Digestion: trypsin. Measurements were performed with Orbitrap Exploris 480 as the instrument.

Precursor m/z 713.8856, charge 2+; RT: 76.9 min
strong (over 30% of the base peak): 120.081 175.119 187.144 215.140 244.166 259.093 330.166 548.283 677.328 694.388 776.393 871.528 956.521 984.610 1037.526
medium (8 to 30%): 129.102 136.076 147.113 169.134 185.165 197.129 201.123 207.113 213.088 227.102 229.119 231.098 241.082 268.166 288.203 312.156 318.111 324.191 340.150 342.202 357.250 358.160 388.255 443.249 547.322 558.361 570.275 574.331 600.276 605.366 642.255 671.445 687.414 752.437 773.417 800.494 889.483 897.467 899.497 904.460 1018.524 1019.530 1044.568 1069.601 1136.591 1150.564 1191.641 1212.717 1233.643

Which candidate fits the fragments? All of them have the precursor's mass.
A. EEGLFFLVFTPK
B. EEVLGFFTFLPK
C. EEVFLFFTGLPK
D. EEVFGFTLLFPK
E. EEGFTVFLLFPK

B = EEVLGFFTFLPK. In terms of matched b and y ions, the counts are 3 for A, 10 for B, 6 for C, 5 for D and 3 for E.

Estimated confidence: 0.99
Peak assignments: 956.521 -> y8; 259.093 -> b2; 330.166 -> a3; 244.166 -> y2; 120.081 -> imm(F); 129.102 -> y1-H2O; 231.098 -> a2; 752.437 -> y6; 340.150 -> b3-H2O; 358.160 -> b3; 147.113 -> y1; 241.082 -> b2-H2O; 1069.601 -> y9; 342.202 -> int. EVL; 357.250 -> y3; 899.497 -> y7; 324.191 -> int. EVL-H2O; 605.366 -> y5
Likely interfering peptide: TLDLLAELGILQK, 2+, precursor 713.93. Ions: 215.140 -> b2; 388.255 -> y3; 443.249 -> b4; 558.361 -> y5; 671.445 -> y6; 800.494 -> y7; 871.528 -> y8; 984.610 -> y9; 1212.717 -> y11